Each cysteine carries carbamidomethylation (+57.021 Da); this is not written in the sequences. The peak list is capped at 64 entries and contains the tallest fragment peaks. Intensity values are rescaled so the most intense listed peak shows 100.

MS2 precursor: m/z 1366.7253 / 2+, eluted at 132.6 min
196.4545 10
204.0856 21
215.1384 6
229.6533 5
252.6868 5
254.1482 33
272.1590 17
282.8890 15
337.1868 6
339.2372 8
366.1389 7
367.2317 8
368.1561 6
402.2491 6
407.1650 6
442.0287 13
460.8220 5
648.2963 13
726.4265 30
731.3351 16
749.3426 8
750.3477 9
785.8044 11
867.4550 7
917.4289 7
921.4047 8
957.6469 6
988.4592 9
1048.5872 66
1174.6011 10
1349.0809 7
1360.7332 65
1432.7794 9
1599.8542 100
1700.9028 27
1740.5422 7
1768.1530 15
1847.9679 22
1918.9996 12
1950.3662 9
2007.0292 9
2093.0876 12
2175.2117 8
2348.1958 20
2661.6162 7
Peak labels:
TI internal	215.1384
b3-18	254.1482
b3	272.1590
PAAP internal	337.1868
b4-18	367.2317
y6	726.4265
b10-18	867.4550
y9	1048.5872
y23^2+	1174.6011
y12	1360.7332
y15	1599.8542
y16	1700.9028
y17	1847.9679
y18	1918.9996
b21	2007.0292
y20	2093.0876
b24	2348.1958
Call: VATIPSASSAFTPAAPSQPPQPPFPLR
Assignment confidence: 90%
Next best: -
Mods: none; Molecular formula: C126H194N32O36; Monoisotopic mass: 2731.4334 Da; Precursor mass error: +1.0 ppm; Share of listed intensity explained: 64%; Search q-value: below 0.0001; From protein: PDZ and LIM domain 5b (PDLIM5, A0A671XU18); Protein's organism: Sparus aurata

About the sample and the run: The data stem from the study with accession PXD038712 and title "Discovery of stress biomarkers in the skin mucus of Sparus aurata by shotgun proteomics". The sample was taken from Sparus aurata. Sample conditions: material: skin mucus; treatment: hypoxia. The proteins underwent trypsin digestion. Data were collected on Q Exactive.